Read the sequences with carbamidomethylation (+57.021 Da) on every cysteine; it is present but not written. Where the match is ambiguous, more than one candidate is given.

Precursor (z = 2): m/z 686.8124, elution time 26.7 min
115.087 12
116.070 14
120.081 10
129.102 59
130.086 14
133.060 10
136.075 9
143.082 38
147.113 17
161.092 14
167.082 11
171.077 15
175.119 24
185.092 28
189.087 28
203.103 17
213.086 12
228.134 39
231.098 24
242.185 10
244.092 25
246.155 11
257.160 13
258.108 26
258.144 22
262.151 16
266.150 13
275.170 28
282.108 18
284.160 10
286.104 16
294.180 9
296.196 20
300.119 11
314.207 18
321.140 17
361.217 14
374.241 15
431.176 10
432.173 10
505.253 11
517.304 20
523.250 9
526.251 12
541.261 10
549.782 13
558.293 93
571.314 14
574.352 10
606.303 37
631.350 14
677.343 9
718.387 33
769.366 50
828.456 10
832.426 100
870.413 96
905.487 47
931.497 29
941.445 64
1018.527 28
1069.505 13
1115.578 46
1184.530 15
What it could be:
- STDQATYTCVAR, 99%
Elemental formula: C55H89N17O22S; Monoisotopic mass: 1371.6089 Da; Mass error: +1.0 ppm; Cleavages seen: 9 of 11; Stretches of unproven order: S1-T2, C9-V10
Peak annotations:
115.087 12 ?
116.070 14 ?
120.081 10 ?
129.102 59 ?
130.086 14 ?
133.060 10 ?
136.075 9 imm Y
143.082 38 ?
147.113 17 ?
161.092 14 a2
167.082 11 ?
171.077 15 b2-H2O
175.119 24 y1
185.092 28 ?
189.087 28 b2
203.103 17 ?
213.086 12 ?
228.134 39 ?
231.098 24 ?
242.185 10 ?
244.092 25 ?
246.155 11 y2
257.160 13 ?
258.108 26 ?
258.144 22 ?
262.151 16 ?
266.150 13 ?
275.170 28 ?
282.108 18 ?
284.160 10 ?
286.104 16 b3-H2O
294.180 9 ?
296.196 20 ?
300.119 11 ?
314.207 18 ?
321.140 17 ?
361.217 14 ?
374.241 15 ?
431.176 10 ?
432.173 10 b4
505.253 11 y4
517.304 20 ?
523.250 9 ?
526.251 12 y9-H2O²⁺
541.261 10 ?
549.782 13 ?
558.293 93 ?
571.314 14 ?
574.352 10 ?
606.303 37 y5
631.350 14 ?
677.343 9 ?
718.387 33 ?
769.366 50 y6
828.456 10 ?
832.426 100 ?
870.413 96 y7
905.487 47 ?
931.497 29 ?
941.445 64 y8
1018.527 28 ?
1069.505 13 y9
1115.578 46 ?
1184.530 15 y10
Probably mixed in: AADPSVNSNGVVSR, charge 2, m/z 686.85; its peaks: 143.082 b2 | 258.108 b3 | 262.151 y2 | 361.217 y3 | 541.261 b6 | 631.350 y6 | 718.387 y7 | 832.426 y8 | 931.497 y9 | 1018.527 y10 | 1115.578 y11

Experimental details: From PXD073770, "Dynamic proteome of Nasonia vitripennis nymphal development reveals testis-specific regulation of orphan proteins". The biological source of the sample is Nasonia vitripennis. The peptides result from digestion with trypsin. Spectra from Q Exactive HF.